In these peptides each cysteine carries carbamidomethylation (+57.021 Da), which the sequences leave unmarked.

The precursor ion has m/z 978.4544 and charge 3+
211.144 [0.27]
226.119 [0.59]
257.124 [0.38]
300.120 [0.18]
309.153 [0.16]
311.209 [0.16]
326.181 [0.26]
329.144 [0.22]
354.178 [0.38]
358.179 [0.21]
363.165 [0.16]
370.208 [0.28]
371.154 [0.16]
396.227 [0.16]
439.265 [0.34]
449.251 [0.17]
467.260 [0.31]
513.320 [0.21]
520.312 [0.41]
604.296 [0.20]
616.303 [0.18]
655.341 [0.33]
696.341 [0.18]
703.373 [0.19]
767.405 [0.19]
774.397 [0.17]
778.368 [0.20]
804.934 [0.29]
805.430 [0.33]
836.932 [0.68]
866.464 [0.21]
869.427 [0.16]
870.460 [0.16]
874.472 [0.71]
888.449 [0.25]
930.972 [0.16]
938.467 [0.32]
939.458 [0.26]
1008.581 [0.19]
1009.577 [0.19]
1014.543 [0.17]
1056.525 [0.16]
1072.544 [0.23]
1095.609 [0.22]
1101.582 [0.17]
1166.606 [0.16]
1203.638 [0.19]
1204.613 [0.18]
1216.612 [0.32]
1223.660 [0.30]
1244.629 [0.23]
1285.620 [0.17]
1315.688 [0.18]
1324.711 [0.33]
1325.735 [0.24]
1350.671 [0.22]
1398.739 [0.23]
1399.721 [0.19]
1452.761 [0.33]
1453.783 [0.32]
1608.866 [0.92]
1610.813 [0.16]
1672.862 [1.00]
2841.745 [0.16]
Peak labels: y_6 (604.296) | y_7 +V (703.373) | y_8 +A (774.397) | y_9 +N (888.449) | y_12 +MAL (1203.638) | y_13 +F (1350.671) | y_9-H2O (870.460) | b_3-H2O (300.120)
Interpretation: TSEYPAFPTDM[+15.9949]QAQFMALNAVAEGTAR
Confidence: about even, 50%
Lower-ranked matches: TSEYPAFPTDMQAQFM[+15.9949]ALNAVAEGTAR (less likely, 5%); none of these (about even, 45%)
The fragments leave the site open.

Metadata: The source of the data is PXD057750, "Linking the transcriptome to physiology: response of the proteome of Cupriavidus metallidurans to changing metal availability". The sample material stems from Cupriavidus metallidurans CH34. The sample: medium: Tris-buffered mineral salt medium with sodium gluconate. The peptides result from digestion with trypsin. Spectra from Orbitrap Exploris 480, fragmentation method HCD.